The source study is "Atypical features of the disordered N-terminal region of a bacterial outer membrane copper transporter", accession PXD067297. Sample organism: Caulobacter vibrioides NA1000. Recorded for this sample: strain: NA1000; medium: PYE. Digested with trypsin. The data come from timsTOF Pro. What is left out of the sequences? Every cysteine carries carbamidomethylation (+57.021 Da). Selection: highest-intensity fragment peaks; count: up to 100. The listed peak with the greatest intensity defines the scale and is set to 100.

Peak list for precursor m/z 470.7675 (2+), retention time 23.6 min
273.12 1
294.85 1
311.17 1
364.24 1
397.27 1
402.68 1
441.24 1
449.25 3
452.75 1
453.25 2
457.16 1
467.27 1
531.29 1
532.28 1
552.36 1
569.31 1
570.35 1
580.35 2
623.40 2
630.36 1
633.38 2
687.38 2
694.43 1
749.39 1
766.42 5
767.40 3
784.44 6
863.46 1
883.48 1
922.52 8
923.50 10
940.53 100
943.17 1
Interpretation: RPGVGLADR
Assignment confidence: almost certain
Elemental formula: C39H69N15O12
Theoretical neutral mass: 939.5250 Da
Precursor mass error: -4.8 ppm
Share of listed intensity explained: 75%
Cleavage: one end was not made by the enzyme
Order taken from the database: A7-D8
Peak labels:
y5: 531.29
y6: 630.36
y7: 687.38
y8: 784.44
b5: 467.27
b6: 580.35
b8: 766.42
y2-NH3: 273.12
y8-NH3: 767.40
b7-H2O: 633.38
b8-NH3: 749.39
a6: 552.36
precursor: 940.53